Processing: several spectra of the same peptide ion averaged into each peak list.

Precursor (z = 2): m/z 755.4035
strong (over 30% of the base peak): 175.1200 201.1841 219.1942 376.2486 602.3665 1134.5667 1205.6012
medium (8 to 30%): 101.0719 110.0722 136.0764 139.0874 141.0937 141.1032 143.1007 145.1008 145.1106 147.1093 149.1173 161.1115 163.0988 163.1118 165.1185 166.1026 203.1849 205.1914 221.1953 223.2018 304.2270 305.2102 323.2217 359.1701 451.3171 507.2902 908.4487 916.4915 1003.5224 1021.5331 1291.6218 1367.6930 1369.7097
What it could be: {"[+304.2054]-AMSAQDLLNSR": "almost certain, 99%"}
Molecular formula: C55[13C]7H108N19[15N]O21S | Bonds covered: 6 of 10 | From protein: Methionyl-tRNA formyltransferase (fmt, P23882) | Organism: Escherichia coli
Fragment assignments:
101.0719: imm. Q
175.1200: y1
305.2102: tag ion
359.1701: y3-17
376.2486: b1
507.2902: b2
602.3665: y5
908.4487: b6
916.4915: y8
1003.5224: y9
1021.5331: b7
1134.5667: y10

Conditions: Organism: Escherichia coli. Acquired with HCD fragmentation.